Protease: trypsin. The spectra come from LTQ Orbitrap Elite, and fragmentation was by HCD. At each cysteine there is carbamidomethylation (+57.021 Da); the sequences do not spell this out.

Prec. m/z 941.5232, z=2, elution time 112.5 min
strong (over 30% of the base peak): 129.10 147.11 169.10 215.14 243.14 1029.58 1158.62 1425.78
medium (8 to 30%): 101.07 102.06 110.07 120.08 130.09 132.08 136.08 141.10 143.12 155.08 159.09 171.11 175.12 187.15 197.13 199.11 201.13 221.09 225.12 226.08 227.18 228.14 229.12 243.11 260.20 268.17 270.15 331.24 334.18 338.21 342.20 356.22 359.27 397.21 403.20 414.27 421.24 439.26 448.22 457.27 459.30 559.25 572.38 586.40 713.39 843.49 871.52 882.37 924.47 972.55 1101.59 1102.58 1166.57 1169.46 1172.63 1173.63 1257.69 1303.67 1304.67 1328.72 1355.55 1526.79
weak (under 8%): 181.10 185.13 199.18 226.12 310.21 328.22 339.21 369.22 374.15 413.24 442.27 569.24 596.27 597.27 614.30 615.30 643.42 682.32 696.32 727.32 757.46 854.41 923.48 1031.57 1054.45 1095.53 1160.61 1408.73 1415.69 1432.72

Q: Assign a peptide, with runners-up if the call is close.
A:
* ELLTPAVEGTNNALQAIK - 99%

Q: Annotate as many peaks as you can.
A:
imm Q 101.07
a(1) 102.06
y(1)-H2O 129.10
y(1)-NH3 130.09
internal PA-CO 141.10
internal AV-CO 143.12
y(1) 147.11
internal PA 169.10
internal AV 171.11
internal TP-H2O 181.10
internal AL 185.13
internal TP 199.11
internal LL-CO 199.18
internal VE-CO 201.13
a(2) 215.14
b(2)-H2O 225.12
internal LL 227.18
internal VE 229.12
b(2) 243.14
y(2) 260.20
internal PAV 268.17
internal TPA 270.15
a(3) 328.22
y(3) 331.24
b(3)-H2O 338.21
b(3) 356.22
internal TPAV 369.22
internal PAVE 397.21
b(4)-H2O 439.26
y(4)-NH3 442.27
b(4) 457.27
y(4) 459.30
y(5) 572.38
y(6) 643.42
y(14)++ 713.39
y(7) 757.46
y(9) 972.55
y(10) 1029.58
y(11) 1158.62
y(12) 1257.69
y(13) 1328.72
y(14) 1425.78
Apparently also in the isolation window: YGLNQMAEEQENLVLK/2 at m/z 939.97, with b(2) 221.09, b(3) 334.18, y(3) 359.27, b(4) 448.22, y(5) 586.40, y(9) 1101.59, y(10) 1172.63, y(11) 1303.67